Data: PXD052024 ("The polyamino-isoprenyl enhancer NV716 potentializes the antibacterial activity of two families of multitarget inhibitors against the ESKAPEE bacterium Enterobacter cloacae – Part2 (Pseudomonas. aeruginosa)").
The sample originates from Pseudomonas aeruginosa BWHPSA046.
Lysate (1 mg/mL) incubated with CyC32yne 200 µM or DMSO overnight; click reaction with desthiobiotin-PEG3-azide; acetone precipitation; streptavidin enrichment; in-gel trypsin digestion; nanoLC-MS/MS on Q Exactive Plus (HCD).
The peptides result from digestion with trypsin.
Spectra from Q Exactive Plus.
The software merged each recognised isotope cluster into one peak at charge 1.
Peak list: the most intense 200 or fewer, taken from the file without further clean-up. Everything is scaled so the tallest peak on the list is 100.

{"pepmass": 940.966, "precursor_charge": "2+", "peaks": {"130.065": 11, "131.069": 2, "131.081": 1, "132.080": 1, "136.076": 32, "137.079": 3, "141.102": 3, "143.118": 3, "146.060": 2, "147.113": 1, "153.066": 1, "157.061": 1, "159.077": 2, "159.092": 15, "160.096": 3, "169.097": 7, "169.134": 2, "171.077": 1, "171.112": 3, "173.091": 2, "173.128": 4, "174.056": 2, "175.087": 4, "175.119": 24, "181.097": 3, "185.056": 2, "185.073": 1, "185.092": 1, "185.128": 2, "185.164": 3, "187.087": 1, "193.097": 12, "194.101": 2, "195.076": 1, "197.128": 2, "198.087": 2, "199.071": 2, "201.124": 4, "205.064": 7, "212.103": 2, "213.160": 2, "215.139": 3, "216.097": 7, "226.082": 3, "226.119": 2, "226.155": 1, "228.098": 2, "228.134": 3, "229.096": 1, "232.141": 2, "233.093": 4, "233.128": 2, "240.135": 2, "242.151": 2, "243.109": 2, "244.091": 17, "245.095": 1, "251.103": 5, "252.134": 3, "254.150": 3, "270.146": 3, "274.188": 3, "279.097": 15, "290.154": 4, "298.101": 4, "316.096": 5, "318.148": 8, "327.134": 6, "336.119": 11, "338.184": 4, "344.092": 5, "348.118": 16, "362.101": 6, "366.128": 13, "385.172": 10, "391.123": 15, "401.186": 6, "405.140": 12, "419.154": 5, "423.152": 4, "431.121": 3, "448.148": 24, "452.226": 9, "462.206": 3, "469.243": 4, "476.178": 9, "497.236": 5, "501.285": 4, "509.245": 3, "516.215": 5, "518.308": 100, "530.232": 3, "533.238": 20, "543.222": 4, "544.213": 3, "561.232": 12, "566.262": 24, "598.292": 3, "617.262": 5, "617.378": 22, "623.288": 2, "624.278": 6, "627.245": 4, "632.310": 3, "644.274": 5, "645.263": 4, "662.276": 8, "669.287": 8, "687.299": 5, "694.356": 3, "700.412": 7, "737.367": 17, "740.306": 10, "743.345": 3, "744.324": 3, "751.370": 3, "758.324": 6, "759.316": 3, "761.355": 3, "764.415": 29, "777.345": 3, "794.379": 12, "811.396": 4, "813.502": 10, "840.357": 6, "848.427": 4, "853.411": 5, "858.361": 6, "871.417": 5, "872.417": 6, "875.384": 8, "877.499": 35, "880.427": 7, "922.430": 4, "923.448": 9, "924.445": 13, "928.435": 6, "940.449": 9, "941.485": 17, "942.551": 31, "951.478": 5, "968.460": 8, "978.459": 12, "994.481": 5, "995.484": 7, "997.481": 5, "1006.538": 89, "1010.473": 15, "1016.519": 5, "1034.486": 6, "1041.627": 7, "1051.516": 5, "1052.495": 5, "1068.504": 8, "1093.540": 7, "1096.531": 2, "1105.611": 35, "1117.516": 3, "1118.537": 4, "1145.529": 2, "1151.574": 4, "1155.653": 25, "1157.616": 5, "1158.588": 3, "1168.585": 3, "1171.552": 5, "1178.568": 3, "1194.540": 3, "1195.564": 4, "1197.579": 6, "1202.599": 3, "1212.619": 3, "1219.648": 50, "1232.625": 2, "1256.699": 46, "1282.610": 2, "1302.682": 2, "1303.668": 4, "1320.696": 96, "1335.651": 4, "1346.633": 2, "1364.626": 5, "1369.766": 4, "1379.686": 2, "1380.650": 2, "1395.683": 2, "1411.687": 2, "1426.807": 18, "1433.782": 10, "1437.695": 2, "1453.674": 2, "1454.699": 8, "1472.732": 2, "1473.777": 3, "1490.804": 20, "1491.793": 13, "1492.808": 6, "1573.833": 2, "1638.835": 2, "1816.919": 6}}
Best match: NEM(+15.99)GLTNVEIM(+15.99)VPFVR - secure
Modified residues: oxidation on M3 and oxidation on M11
Chemical formula: C81H133N21O26S2
Monoisotopic mass: 1879.9172 Da
Explained intensity: 51%
Cleavages seen: 13 of 15
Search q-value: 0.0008
Species: Pseudomonas aeruginosa
Annotation: {"143.12": "internal-GL-CO", "169.13": "internal-VP-CO", "171.11": "internal-GL", "175.12": "y1+", "197.13": "internal-VP", "205.06": "internal-M(+15.99)G", "215.14": "internal-LT", "216.10": "a2+", "226.08": "b2-H2O+", "244.09": "b2+", "245.10": "b2+ iso1", "274.19": "y2+", "318.15": "internal-M(+15.99)GL", "391.12": "b3+", "431.12": "b4-NH3+", "448.15": "b4+", "497.24": "b5-CH4SO+", "501.29": "y4-NH3+", "518.31": "y4+", "533.24": "a5+", "543.22": "b5-H2O+", "544.21": "b5-NH3+", "561.23": "b5+", "617.38": "y5+", "644.27": "b6-H2O+", "645.26": "b6-NH3+", "662.28": "b6+", "700.41": "y6-CH4SO+", "758.32": "b7-H2O+", "764.42": "y6+", "811.40": "b8-CH4SO+", "813.50": "y7-CH4SO+", "858.36": "b8-NH3+", "875.38": "b8+", "877.50": "y7+", "1006.54": "y8+", "1105.61": "y9+", "1117.52": "b10+", "1155.65": "y10-CH4SO+", "1219.65": "y10+", "1256.70": "y11-CH4SO+", "1302.68": "y11-H2O+", "1303.67": "y11-NH3+", "1320.70": "y11+", "1426.81": "y13-CH4SO+", "1433.78": "y12+", "1473.78": "y13-NH3+", "1490.80": "y13+", "1573.83": "y14-CH4SO+"}